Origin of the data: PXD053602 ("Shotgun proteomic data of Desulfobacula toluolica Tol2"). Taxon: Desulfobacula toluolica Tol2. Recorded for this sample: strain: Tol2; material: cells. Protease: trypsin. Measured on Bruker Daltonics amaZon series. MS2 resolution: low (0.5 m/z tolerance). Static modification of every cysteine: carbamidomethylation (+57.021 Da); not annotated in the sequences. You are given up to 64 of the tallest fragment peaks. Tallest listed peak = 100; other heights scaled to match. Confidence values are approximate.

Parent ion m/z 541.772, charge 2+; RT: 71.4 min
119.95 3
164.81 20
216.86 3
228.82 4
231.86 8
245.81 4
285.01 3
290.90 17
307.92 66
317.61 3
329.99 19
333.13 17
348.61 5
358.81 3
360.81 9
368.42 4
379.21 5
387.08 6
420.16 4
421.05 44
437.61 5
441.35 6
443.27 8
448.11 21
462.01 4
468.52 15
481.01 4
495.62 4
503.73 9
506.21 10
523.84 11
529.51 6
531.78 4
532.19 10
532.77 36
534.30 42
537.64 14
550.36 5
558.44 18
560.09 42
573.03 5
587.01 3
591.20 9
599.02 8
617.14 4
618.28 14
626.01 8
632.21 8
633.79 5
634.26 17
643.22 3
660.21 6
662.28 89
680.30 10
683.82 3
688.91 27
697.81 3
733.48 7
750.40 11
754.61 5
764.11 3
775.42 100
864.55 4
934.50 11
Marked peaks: 333.13: y3+, 448.11: y4+, 662.28: y6+, 775.42: y7+, 468.52: y8++, 307.92: b2+, 421.05: b3+, 534.30: b4+, 750.40: b6+, 532.19: y5-NH3+, 617.14: b5-H2O+, 506.21: a4+, 532.77: precursor-H2O++
Putative IDs:
#1 FCIITDTGR (99%)
Formula: C46H75N13O15S; Calculated monoisotopic mass: 1081.5226 Da; Explained intensity: 53%; Cleavages seen: 6 of 8; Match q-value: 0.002; Protein match: Adh3: iron-containing alcohol dehydrogenase (adh3, K0NQ24); Location: 154-162; Protein's organism: Desulfobacula toluolica; Stretches of unproven order: T7-R9